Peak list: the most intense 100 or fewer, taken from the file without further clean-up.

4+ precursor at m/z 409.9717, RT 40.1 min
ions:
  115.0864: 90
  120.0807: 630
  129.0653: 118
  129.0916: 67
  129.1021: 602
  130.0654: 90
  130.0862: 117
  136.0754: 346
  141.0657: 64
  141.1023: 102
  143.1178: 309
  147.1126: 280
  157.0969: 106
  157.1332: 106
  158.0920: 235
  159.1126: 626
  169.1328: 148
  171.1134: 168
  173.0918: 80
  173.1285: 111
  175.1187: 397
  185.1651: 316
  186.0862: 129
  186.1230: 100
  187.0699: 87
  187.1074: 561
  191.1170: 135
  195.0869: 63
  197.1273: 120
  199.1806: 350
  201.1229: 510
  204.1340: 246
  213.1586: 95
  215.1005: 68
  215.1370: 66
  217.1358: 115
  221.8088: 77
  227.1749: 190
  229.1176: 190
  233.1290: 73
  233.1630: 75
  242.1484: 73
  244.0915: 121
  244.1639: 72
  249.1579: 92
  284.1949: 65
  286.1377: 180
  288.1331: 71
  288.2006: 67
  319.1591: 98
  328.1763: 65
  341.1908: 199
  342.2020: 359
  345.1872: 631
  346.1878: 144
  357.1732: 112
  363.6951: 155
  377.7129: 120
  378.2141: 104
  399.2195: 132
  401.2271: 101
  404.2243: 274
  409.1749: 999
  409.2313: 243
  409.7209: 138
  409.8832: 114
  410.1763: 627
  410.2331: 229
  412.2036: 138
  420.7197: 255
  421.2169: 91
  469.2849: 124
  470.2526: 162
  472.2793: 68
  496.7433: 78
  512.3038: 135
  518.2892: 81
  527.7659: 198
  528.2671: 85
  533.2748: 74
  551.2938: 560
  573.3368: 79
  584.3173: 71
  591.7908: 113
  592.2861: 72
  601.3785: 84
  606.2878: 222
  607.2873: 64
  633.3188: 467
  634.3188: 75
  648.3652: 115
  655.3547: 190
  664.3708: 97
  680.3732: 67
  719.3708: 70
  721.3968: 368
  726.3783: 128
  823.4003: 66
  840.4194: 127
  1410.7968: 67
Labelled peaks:
129.1021,y1-H2O
130.0862,y1-NH3
147.1126,y1
186.1230,y2-H2O
187.1074,y2-NH3
199.1806,a2
204.1340,y2
227.1749,b2
242.1484,int. LGA
244.0915,int. GAD
286.1377,int. DLG
328.1763,y6^2
341.1908,y3
342.2020,b3
357.1732,int. DLGA
363.6951,y7^2
399.2195,int. LDLG
412.2036,y8-NH3^2
420.7197,y8^2
469.2849,y4
470.2526,y9^2
512.3038,b5
527.7659,y10^2
528.2671,y10^2+i
584.3173,y5
591.7908,y12^2
655.3547,y6
680.3732,b7-H2O
726.3783,y7
823.4003,y8-NH3
840.4194,y8
Rank 1: LLDLGADVNAADKHGK - very strong, 99%
Share of listed intensity explained: 31%
Bond coverage: 14 of 15
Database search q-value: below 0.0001
From protein: Ankyrin repeat and SOCS box protein 6 (ASB6, Q9NWX5)
Protein positions: 157-172
Organism: Homo sapiens

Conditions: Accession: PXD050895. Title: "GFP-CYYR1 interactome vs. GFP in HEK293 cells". In terms of species, the sample is from Homo sapiens. The digest was prepared with trypsin. Acquisition details: instrument Q Exactive HF-X, fragmentation HCD.